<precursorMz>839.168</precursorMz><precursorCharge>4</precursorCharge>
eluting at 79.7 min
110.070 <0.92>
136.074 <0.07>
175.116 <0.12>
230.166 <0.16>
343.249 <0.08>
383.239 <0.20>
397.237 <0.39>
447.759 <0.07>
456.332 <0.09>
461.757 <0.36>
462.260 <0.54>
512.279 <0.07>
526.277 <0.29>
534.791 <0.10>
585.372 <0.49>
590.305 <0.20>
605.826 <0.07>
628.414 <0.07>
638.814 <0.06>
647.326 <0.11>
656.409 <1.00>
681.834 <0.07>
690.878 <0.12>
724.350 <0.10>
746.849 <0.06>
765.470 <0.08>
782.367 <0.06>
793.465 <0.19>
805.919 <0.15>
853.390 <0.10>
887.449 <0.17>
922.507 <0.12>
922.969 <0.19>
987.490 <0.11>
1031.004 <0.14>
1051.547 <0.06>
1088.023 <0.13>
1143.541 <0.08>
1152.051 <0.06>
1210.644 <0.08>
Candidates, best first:
1. (tmt)-LLEAHEEQNSEAYTEAVK(tmt)EFDSISR | confident
Bond coverage: 19 of 24; Source protein: Beta-soluble NSF attachment protein (Napb, P28663); Species: Mus musculus; Observed mass: 3352.643 Da; Residues whose order the peaks leave open: T14-E15, A16-V17, F20-D21, S22-S24
Ions assigned: 175.116 = y1; 462.260 = y4; 724.350 = y6; 853.390 = y7; 1210.644 = y8; 605.826 = y8 2+; 690.878 = y10 2+; 805.919 = y12 2+; 887.449 = y13 2+; 922.969 = y14 2+; 987.490 = y15 2+; 1031.004 = y16 2+; 1088.023 = y17 2+; 1152.051 = y18 2+; 343.249 = b1; 456.332 = b2; 585.372 = b3; 656.409 = b4; 793.465 = b5; 397.237 = b5 2+; 922.507 = b6; 461.757 = b6 2+; 1051.547 = b7; 526.277 = b7 2+; 590.305 = b8 2+; 647.326 = b9 2+; 1143.541 = y18-NH3 2+; 638.814 = b9-NH3 2+; 681.834 = b10-H2O 2+; 746.849 = b11-NH3 2+; 782.367 = b12-NH3 2+; 628.414 = a4; 765.470 = a5; 110.070 = Imm-H; 136.074 = Imm-Y; 230.166 = whole tag

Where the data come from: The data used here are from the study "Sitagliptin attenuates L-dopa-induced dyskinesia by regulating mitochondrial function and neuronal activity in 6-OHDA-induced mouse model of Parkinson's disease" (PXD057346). Derived from Mus musculus. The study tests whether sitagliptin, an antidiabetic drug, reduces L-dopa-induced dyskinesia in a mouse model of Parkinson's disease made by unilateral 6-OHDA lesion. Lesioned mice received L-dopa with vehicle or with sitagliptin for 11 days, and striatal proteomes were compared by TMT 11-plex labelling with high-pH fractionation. Proteolysis: trypsin. Which instrument and fragmentation? Orbitrap Exploris 240 and HCD.